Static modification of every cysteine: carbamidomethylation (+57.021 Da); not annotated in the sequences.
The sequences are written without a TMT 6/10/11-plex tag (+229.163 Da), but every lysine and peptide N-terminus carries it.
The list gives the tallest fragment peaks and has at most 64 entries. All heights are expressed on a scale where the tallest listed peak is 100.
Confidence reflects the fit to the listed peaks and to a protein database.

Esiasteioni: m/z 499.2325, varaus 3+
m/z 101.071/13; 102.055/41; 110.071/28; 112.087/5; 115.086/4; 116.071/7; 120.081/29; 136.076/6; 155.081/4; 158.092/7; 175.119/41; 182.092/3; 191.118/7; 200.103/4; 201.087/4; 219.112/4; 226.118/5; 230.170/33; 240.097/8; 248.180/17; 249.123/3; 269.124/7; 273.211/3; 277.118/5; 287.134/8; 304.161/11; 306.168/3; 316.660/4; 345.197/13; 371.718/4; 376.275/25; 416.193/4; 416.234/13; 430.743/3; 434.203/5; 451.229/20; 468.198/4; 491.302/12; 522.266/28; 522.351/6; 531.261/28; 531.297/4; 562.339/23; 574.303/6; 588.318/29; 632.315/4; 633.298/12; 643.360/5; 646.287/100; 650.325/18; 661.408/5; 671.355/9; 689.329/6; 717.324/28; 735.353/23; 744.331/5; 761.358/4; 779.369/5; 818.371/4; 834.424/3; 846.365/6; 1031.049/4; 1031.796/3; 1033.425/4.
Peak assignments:
175.119 → y1
304.161 → y2
451.229 → y3
226.118 → y3++
522.266 → y4
650.325 → y5
779.369 → y6
345.197 → b1
416.234 → b2
531.261 → b3
646.287 → b4
717.324 → b5
846.365 → b6
158.092 → y1-NH3
287.134 → y2-NH3
434.203 → y3-NH3
632.315 → y5-H2O
633.298 → y5-NH3
316.660 → y5-H2O++
761.358 → y6-H2O
689.329 → a5
818.371 → a6
191.118 → AF-CO internal
200.103 → QA internal
201.087 → AE internal
219.112 → AF internal
249.123 → FE-CO internal
277.118 → FE internal
101.071 → imm Q
102.055 → imm E
112.087 → imm R-NH3
120.081 → imm F
230.170 → whole tag
ID: DADDAEQAFER, probability 0.99
PTMs: only the fixed ones; Monoisotopic mass: 1494.6790 Da; Matched intensity: 65%; Bond coverage: 10 of 10; From protein: Proline-serine-threonine phosphatase-interacting protein 1 (Pstpip1, P97814); Location: 150-160; Residues the ladder does not order: none
Apparently also in the isolation window: ATEGM(+15.99)VVADK/3 at m/z 498.95, with y1 376.275, y2 491.302, b3 531.297, y3 562.339, b4 588.318, y4 661.408, b5 735.353, b6 834.424

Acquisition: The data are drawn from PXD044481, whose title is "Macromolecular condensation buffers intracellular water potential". Sample organism: Mus musculus. Sample details: material: primary lung fibroblasts; tmt channels: control, hypoosmotic, hyperosmotic, low temperature, high temperature (duplicates) mixed in one run. For digestion, trypsin was used. Instrument and fragmentation method: Q Exactive, HCD.